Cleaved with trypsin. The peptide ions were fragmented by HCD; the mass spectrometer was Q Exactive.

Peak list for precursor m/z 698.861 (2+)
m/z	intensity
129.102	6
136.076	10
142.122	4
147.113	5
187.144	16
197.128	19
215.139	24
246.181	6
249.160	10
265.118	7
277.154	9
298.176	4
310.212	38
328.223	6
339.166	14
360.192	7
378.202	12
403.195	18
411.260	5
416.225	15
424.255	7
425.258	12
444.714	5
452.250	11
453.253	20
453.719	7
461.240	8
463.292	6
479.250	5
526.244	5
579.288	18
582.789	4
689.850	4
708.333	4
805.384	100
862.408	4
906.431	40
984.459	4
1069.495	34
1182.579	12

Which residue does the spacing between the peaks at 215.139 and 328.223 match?
The gap comes to 113.084. The residue that fits is leucine or isoleucine (L/I), residue mass 113.084.

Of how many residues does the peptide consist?
12 amino acid residues.

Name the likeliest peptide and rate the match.
* LTLYTPEYPSGR (0.99)

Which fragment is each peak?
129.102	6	?
136.076	10	imm(Y)
142.122	4	?
147.113	5	?
187.144	16	a2
197.128	19	b2-H2O
215.139	24	b2
246.181	6	?
249.160	10	internal LY-CO
265.118	7	internal YT
277.154	9	internal LY
298.176	4	?
310.212	38	b3-H2O
328.223	6	b3
339.166	14	?
360.192	7	internal TLY-H2O
378.202	12	internal TLY
403.195	18	y7++
411.260	5	?
416.225	15	y4
424.255	7	?
425.258	12	?
444.714	5	y8-H2O++
452.250	11	?
453.253	20	?
453.719	7	y8++
461.240	8	?
463.292	6	?
479.250	5	internal TLYT
526.244	5	y9-H2O++
579.288	18	y5
582.789	4	y10-H2O++
689.850	4	prec-H2O++
708.333	4	y6
805.384	100	y7
862.408	4	?
906.431	40	y8
984.459	4	?
1069.495	34	y9
1182.579	12	y10

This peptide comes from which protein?
Acetyl-CoA carboxylase (PSYICH_LOCUS350, A0A9P0CJ11), residues 1733 to 1744.